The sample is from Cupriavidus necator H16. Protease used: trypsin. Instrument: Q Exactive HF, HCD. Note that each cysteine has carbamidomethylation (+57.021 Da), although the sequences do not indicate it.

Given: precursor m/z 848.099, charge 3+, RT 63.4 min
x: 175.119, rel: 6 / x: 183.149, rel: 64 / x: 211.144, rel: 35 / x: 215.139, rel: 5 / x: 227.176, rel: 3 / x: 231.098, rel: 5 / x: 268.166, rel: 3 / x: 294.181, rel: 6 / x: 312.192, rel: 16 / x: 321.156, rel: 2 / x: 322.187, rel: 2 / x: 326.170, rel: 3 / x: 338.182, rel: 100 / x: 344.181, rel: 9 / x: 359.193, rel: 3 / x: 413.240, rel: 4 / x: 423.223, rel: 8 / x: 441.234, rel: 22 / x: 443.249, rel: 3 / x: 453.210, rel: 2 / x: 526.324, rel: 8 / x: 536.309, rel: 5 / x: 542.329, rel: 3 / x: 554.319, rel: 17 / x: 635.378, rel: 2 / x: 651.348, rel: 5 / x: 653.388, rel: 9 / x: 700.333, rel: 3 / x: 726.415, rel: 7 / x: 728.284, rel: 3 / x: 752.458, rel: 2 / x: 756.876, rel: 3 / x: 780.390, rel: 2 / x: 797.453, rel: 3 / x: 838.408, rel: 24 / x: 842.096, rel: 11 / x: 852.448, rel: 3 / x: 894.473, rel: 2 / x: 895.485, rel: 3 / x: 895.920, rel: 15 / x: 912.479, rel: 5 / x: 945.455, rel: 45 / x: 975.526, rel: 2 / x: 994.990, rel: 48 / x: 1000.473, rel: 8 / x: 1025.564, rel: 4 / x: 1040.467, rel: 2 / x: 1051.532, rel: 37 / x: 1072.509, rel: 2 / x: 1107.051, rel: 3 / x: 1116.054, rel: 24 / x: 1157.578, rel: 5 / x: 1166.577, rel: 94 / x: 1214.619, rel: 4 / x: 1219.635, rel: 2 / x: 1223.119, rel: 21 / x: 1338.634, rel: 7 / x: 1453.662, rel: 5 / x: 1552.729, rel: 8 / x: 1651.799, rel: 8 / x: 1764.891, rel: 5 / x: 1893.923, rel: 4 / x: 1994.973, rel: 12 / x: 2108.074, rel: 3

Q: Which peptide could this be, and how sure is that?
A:
#1 PLTELVVDYIRNEGYEVVDYR 0.99

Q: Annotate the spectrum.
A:
175.119 y(1)+
338.182 y(2)+
453.210 y(3)+
651.348 y(5)+
780.390 y(6)+
1000.473 y(8)+
700.333 y(11)++
756.876 y(12)++
838.408 y(13)++
895.920 y(14)++
945.455 y(15)++
994.990 y(16)++
1051.532 y(17)++
1116.054 y(18)++
1166.577 y(19)++
1223.119 y(20)++
211.144 b(2)+
312.192 b(3)+
441.234 b(4)+
554.319 b(5)+
653.388 b(6)+
752.458 b(7)+
321.156 y(2)-NH3+
1107.051 y(18)-H2O++
1157.578 y(19)-H2O++
294.181 b(3)-H2O+
423.223 b(4)-H2O+
536.309 b(5)-H2O+
635.378 b(6)-H2O+
183.149 a(2)+
413.240 a(4)+
526.324 a(5)+
842.096 prec-H2O+++
215.139 int. LT
231.098 int. TE
326.170 int. LTE-H2O
344.181 int. LTE
443.249 int. TELV

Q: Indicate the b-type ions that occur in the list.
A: b2, b3, b4, b5, b6 and b7.